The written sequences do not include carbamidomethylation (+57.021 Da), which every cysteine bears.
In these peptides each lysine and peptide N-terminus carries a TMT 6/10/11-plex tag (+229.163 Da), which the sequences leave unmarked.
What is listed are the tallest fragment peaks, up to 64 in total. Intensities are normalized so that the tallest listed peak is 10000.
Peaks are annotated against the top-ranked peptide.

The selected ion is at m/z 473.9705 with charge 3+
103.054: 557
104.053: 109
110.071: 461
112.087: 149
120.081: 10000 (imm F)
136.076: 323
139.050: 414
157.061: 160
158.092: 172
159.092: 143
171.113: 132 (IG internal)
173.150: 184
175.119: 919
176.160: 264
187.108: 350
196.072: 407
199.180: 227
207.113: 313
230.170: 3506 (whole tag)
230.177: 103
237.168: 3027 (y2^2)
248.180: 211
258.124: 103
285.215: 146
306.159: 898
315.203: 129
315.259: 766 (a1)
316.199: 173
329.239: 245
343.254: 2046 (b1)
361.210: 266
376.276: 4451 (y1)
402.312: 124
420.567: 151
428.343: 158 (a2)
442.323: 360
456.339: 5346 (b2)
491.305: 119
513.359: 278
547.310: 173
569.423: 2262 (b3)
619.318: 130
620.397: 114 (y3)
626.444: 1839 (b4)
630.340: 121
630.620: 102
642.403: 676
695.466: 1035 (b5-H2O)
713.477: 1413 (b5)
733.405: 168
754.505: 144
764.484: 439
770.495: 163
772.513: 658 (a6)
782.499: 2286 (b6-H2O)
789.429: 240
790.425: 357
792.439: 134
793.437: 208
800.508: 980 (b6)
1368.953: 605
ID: ILIGSSFPK - 99%
Modifications: only the fixed ones; Molecular formula: C62[13C]8H116N12[15N]2O16; Monoisotopic mass: 1418.8903 Da; Intensity explained: 77%; Cleavages seen: 8 of 8; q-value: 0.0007; Source protein: Protein-arginine deiminase type-1 (PADI1, Q9ULC6); Protein's organism: Homo sapiens; Residues whose order the peaks leave open: none

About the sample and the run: The sample originates from Homo sapiens. Sample details: material: esophageal biopsy; multiplexed: Barrett's esophagus, paired adjacent normal and non-Barrett's control biopsies. Enzymatic digestion was performed using trypsin. The instrument was Q Exactive HF-X. Where isotope peaks gave a fragment's charge, it was converted to its singly charged m/z.